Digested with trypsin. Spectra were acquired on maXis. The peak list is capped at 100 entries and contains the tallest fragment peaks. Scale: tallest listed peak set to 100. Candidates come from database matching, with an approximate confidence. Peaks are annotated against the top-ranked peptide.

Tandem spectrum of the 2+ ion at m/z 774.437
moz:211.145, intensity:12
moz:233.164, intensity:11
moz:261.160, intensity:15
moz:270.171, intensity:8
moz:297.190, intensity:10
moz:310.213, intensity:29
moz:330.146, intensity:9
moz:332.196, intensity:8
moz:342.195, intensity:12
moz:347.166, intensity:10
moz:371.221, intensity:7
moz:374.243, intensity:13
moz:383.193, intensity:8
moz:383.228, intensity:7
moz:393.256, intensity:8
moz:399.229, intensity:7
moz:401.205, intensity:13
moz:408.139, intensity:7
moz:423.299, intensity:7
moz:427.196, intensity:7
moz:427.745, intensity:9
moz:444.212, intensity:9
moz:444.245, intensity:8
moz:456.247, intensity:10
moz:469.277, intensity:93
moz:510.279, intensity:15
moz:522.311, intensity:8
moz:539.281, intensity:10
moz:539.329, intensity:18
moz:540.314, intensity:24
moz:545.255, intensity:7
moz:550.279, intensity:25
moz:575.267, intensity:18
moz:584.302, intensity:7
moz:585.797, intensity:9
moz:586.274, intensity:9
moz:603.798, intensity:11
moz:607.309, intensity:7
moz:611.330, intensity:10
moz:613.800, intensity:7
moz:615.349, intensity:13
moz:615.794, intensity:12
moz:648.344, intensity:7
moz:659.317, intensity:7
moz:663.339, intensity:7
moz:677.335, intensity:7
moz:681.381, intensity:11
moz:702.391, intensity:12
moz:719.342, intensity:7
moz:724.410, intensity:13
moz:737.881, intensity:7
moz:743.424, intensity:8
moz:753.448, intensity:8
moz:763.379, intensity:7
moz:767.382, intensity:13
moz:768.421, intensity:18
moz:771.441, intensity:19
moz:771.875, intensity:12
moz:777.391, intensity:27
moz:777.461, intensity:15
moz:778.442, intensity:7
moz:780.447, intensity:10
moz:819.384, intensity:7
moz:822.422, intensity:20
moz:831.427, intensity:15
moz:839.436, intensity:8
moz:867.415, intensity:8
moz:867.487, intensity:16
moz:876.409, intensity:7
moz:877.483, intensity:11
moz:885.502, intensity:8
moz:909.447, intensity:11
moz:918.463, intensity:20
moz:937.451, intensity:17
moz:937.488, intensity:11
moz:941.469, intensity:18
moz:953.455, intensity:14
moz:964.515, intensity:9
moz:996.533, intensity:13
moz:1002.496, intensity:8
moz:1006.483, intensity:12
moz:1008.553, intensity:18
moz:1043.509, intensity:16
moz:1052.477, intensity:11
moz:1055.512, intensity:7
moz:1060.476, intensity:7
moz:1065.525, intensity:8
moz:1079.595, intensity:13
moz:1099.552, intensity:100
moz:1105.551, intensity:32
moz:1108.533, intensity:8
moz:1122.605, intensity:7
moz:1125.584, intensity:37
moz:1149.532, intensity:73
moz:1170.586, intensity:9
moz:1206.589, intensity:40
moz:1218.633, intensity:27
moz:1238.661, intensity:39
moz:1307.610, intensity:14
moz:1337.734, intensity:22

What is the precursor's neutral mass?
1546.859 Da, calculated as (m/z − 1.00728) × 2.

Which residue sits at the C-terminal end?
Lysine, K.

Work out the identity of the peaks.
mz,ion
469.277,y4
540.314,y5 +A
768.421,y7 +EV
867.487,y8 +V
996.533,y9 +E
1125.584,y10 +E
1238.661,y11 +I
1337.734,y12 +V
211.145,b2 +PL
310.213,b3 +V
423.299,b4 +I
681.381,b6 +EE
780.447,b7 +V
1008.553,b9 +EV
1079.595,b10 +A
1108.533,y10-17
611.330,y11-17^2+

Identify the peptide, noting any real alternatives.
{"PLVIEEVEVAPPQK": "99%"}

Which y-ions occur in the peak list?
y4, y5, y7, y8, y9, y10, y11 and y12.

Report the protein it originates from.
Alcohol dehydrogenase class-P (ADH1, P06525), residues 21 to 34 (shared; other genes: 3).

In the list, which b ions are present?
b2, b3, b4, b6, b7, b9 and b10.

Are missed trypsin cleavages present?
The peptide contains none.